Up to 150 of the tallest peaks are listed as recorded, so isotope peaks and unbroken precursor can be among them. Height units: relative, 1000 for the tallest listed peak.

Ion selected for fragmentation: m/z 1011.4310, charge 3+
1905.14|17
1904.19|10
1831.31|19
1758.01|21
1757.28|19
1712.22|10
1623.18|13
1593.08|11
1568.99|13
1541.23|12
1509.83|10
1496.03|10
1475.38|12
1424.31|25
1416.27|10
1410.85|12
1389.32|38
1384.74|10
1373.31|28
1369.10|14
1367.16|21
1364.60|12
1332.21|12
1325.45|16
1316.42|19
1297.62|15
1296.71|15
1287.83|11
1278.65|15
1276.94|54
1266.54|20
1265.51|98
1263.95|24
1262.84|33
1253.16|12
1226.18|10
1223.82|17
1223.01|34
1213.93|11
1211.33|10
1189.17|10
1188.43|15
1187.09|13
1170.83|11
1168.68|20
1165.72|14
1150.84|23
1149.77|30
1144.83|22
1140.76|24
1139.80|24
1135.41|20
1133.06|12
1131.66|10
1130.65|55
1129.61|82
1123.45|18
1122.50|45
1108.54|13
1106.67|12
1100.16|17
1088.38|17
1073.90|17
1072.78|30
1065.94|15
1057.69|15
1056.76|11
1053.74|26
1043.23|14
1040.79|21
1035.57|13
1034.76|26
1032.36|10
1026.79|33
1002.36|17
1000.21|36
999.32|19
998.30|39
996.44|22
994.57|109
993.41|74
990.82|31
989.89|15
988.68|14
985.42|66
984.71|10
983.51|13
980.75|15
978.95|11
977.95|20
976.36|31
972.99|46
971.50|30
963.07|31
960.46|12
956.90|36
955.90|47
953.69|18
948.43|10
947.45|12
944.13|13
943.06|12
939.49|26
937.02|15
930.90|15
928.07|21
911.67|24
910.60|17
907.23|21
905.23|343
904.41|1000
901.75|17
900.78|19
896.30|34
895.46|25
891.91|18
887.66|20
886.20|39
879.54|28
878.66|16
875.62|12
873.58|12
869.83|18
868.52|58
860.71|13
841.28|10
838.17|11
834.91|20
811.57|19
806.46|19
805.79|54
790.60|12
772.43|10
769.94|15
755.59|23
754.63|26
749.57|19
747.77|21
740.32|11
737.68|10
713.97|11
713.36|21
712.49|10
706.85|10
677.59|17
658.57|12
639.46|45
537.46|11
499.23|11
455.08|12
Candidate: GAGAGAGFSNPFDLFEAFFGGM(+15.99)GGGM(+31.99)GGMGGR
How sure: 25%
Other possibilities: GAGAGAGFSNPFDLFEAFFGGM(+15.99)GGGMGGM(+31.99)GGR (prob. 10%)
Peak assignments (top candidate):
| m/z | ion |
|---|---|
| 754.63 | y8 |
| 805.79 | b17^2+ |
| 868.52 | y10 |
| 886.20 | y18^2+ |
| 887.66 | b11 |
| 1000.21 | y20^2+ |
| 1034.76 | b12 |
| 1035.57 | b12 13C |
| 1072.78 | y12 |
| 1073.90 | y12 13C |
| 1129.61 | y13 |
| 1130.65 | y13 13C |
| 1149.77 | b13 |
| 1150.84 | b13 13C |
| 1168.68 | b25^2+ |
| 1262.84 | b14 |
| 1263.95 | b14 13C |
| 1424.31 | y29^2+ |

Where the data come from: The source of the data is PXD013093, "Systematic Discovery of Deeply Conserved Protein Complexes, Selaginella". The biological material was derived from Selaginella moellendorffii. Conditions of this sample: run type: fraction series; material: green tissue; extract: native protein extract, size exclusion chromatography; fraction: SEC fraction 06. Digestion of the proteins employed trypsin. Source instrument: Orbitrap Fusion Lumos. Expect fragment mass errors of up to 0.5 m/z.